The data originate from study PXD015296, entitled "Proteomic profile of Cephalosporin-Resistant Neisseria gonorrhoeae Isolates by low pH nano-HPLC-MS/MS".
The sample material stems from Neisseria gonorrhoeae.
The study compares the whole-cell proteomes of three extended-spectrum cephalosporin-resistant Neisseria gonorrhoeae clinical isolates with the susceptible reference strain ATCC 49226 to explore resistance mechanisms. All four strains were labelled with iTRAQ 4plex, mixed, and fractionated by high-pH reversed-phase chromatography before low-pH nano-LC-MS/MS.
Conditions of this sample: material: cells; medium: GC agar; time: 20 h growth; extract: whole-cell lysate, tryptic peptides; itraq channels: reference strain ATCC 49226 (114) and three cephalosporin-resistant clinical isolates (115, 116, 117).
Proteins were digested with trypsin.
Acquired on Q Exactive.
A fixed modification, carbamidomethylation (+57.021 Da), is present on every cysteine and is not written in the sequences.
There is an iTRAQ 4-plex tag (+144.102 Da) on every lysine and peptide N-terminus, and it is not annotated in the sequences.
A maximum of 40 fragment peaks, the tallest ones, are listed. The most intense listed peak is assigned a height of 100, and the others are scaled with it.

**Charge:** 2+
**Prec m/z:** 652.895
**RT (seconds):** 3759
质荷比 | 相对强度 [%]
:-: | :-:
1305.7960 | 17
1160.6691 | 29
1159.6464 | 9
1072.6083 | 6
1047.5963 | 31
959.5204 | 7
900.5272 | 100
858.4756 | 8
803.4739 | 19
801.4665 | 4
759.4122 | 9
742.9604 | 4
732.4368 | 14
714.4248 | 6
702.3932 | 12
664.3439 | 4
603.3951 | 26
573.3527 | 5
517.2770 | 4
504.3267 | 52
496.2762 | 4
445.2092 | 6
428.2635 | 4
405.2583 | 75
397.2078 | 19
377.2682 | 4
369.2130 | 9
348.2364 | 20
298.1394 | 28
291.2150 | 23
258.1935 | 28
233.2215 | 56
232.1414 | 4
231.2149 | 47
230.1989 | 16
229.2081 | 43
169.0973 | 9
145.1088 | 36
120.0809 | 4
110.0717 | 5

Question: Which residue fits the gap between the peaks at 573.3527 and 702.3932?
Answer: A gap of 129.0405 fits glutamate (E), residue mass 129.0426.

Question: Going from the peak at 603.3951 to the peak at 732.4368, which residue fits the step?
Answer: With a residue mass of 129.0426, glutamate (E) matches the gap of 129.0417.

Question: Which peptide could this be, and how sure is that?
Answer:
* LFPAEVVGGK: near certain, 99%

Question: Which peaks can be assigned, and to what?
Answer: 120.08 (imm. F) | 145.11 (cleaved tag) | 169.10 (int(PA)) | 230.20 (a1) | 258.19 (b1) | 291.22 (y1) | 298.14 (int(PAE)) | 348.24 (y2) | 377.27 (a2) | 397.21 (int(PAEV)) | 405.26 (b2) | 445.21 (int(FPAE)) | 496.28 (int(PAEVV)) | 504.33 (y4) | 573.35 (b4) | 603.40 (y5) | 702.39 (b5) | 714.42 (y6-18) | 732.44 (y6) | 801.47 (b6) | 803.47 (y7) | 900.53 (b7) | 1047.60 (y9)